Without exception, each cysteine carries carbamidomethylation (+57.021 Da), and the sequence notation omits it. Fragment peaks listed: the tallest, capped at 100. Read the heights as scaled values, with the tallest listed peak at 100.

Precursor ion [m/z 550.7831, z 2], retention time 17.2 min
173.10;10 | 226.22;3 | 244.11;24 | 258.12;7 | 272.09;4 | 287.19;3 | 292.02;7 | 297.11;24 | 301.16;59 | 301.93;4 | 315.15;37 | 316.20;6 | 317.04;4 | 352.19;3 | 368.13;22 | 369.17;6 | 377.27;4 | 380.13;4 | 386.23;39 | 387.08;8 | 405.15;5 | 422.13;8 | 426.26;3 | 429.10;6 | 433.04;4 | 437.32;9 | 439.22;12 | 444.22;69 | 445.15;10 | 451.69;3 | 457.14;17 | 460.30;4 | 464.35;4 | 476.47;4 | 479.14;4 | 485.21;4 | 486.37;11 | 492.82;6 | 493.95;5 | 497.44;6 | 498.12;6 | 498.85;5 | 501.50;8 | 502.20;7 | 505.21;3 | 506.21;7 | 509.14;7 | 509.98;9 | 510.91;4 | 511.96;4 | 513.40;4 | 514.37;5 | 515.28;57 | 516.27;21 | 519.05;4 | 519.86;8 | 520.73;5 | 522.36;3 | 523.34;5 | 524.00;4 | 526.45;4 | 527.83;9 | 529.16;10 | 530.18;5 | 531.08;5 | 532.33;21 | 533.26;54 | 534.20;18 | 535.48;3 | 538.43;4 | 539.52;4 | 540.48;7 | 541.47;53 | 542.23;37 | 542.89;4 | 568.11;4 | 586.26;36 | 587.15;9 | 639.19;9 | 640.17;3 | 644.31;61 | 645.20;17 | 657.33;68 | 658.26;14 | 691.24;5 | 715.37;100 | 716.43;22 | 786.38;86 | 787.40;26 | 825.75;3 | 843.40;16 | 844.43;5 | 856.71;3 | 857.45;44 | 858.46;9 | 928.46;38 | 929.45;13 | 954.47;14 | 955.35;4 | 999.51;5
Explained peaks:
244.11,y2
315.15,y3
386.23,y4
516.27,b5
644.31,b6
715.37,b7
786.38,b8
857.45,b9
954.47,b10
226.22,y2-18
297.11,y3-18
541.47,prec-18^2
387.08,y4 isotope
645.20,b6 isotope
716.43,b7 isotope
787.40,b8 isotope
858.46,b9 isotope
955.35,b10 isotope
ID: DEALSQAAAPK
Chance of being right: 0.98
PTMs: none; Mass error: +0.6 ppm; Explained intensity: 40%; Bonds covered: 6 of 10; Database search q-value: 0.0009

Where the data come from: The digesting enzyme was trypsin. The fragments were produced by CID. Fragment tolerance: 0.5 m/z.